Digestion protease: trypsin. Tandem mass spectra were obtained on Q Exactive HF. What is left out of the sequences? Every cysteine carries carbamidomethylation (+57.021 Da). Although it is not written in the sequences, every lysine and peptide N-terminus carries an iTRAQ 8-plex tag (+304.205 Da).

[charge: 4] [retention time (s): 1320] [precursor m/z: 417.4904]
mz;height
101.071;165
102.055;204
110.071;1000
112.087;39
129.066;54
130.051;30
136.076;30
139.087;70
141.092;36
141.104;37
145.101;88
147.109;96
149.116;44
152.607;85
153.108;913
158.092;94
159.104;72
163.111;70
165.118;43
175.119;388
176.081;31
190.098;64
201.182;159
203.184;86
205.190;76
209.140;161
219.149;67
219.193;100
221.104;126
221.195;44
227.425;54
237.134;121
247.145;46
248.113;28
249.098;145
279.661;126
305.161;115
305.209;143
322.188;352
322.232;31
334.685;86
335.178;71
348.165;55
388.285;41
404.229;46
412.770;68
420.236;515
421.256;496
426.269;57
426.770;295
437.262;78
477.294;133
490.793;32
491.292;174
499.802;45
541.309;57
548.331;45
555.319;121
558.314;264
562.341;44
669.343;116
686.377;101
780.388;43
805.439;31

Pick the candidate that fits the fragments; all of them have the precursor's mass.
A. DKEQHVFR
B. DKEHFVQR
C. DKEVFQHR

Option A, DKEQHVFR. How many b and y ions match? 10 for A, 5 for B and 5 for C.

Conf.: 0.99
Fragment assignments: {"immonium Q": 101.07, "immonium E": 102.06, "immonium H": 110.07, "immonium R-NH3": 112.09, "y1-NH3": 158.09, "y1": 175.12, "int HV-CO": 209.14, "int VF-CO": 219.15, "int HV": 237.13, "int VF": 247.15, "y4^2": 279.66, "y2-NH3": 305.16, "y2": 322.19, "y5-NH3^2": 335.18, "y3-NH3": 404.23, "b1": 420.24, "y3": 421.26, "b2^2": 426.77, "b3^2": 491.29, "b4^2": 555.32, "y4": 558.31, "y5-NH3": 669.34, "y5": 686.38}